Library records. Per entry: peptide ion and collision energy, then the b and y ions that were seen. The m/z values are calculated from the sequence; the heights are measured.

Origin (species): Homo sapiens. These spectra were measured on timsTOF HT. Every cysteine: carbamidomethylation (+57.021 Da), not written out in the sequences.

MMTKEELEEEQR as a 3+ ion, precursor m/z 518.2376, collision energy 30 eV
263.088 <423> (b2)
303.178 <477> (y2)
364.136 <543> (b3)
375.662 <124> (b6^2)
432.204 <199> (b7^2)
432.220 <601> (y3)
492.231 <444> (b4)
561.246 <920> (b9^2)
561.263 <999> (y4)
595.288 <866> (y9^2)
621.273 <775> (b5)
645.812 <133> (y10^2)
690.305 <469> (y5)
711.332 <477> (y11^2)
750.316 <199> (b6)
803.389 <460> (y6)
863.400 <286> (b7)
932.432 <398> (y7)
992.443 <170> (b8)
1061.475 <286> (y8)
1189.570 <133> (y9)

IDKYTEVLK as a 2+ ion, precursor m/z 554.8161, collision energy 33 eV
260.197 <596> (y2)
357.213 <353> (b3)
359.265 <999> (y3)
589.356 <277> (y5)
621.324 <462> (b5)
750.367 <697> (b6)
752.419 <546> (y6)
849.435 <470> (b7)
880.514 <630> (y7)
962.519 <772> (b8)
995.541 <386> (y8)

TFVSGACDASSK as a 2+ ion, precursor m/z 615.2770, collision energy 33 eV
348.192 <518> (b3)
392.214 <303> (y4)
435.224 <309> (b4)
507.241 <999> (y5)
667.272 <285> (y6)
738.309 <791> (y7)
795.330 <559> (y8)
882.362 <684> (y9)
981.431 <262> (y10)
1128.499 <369> (y11)

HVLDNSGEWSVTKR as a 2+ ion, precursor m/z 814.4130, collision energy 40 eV
237.135 <538> (b2)
303.214 <999> (y2)
350.219 <653> (b3)
465.246 <346> (b4)
852.385 <492> (b8)
962.505 <184> (y8)
1278.607 <353> (y11)
1391.691 <922> (y12)

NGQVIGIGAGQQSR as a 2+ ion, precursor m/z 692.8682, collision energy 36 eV
262.151 <820> (y2)
300.130 <756> (b3)
390.210 <467> (y3)
399.199 <263> (b4)
512.283 <209> (b5)
569.304 <999> (b6)
575.290 <318> (y5)
646.327 <462> (y6)
682.388 <467> (b7)
703.348 <134> (y7)
739.410 <268> (b8)
810.447 <303> (b9)
816.432 <517> (y8)
873.454 <621> (y9)
986.538 <428> (y10)
1085.606 <989> (y11)

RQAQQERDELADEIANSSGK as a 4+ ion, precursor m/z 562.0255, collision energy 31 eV
291.166 <678> (y3)
378.198 <410> (y4)
492.241 <636> (y5)
506.750 <743> (b8^2)
563.278 <987> (y6)
571.271 <583> (b9^2)
627.813 <232> (b10^2)
663.331 <321> (b11^2)
676.362 <999> (y7)
720.845 <440> (b12^2)
752.866 <404> (y14^2)
785.366 <981> (b13^2)
805.405 <375> (y8)
841.908 <482> (b14^2)
934.448 <303> (b16^2)

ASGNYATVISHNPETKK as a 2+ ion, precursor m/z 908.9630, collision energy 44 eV
376.255 <383> (y3)
493.204 <957> (b5)
564.241 <227> (b6)
602.351 <298> (y5)
665.289 <269> (b7)
716.394 <638> (y6)
764.357 <999> (b8)
1215.575 <503> (b12)
1253.685 <177> (y11)